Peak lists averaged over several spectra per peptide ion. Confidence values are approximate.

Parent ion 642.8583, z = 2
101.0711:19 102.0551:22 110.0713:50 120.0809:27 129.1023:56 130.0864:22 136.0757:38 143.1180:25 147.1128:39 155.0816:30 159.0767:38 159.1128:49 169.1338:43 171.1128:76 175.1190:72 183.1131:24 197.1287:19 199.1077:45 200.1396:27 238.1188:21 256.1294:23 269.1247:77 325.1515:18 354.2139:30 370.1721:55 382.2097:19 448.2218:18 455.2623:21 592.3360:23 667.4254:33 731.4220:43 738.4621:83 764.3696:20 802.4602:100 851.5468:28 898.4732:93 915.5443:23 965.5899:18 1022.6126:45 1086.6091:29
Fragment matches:
* 147.1128 = y1 +K
* 731.4220 = y6
* 802.4602 = y7 +A
* 915.5443 = y8 +I
* 1086.6091 = y10 +GN
* 592.3360 = y11^2+ +P
* 199.1077 = b2 +TP
* 256.1294 = b3 +G
* 370.1721 = b4 +N
* 129.1023 = y1-H2O
* 130.0864 = y1-NH3
* 667.4254 = y6-CH4SO
* 738.4621 = y7-CH4SO
* 851.5468 = y8-CH4SO
* 965.5899 = y9-CH4SO
* 1022.6126 = y10-CH4SO
* 238.1188 = b3-H2O
* 171.1128 = a2
* 269.1247 = int PGN
* 382.2097 = int PGNI
Match: TPGNIAAIRPM(ox)K
Confidence: 99%
Modified residues: oxidation on M11 | Elemental formula: C55H97N17O16S | Calculated mass: 1283.7020 Da | Cleavages seen: 7 of 11 | Taxon: Escherichia coli | Order not fixed by the main ion series: A7-M11

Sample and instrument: Species of origin: Escherichia coli. Fragmentation: HCD.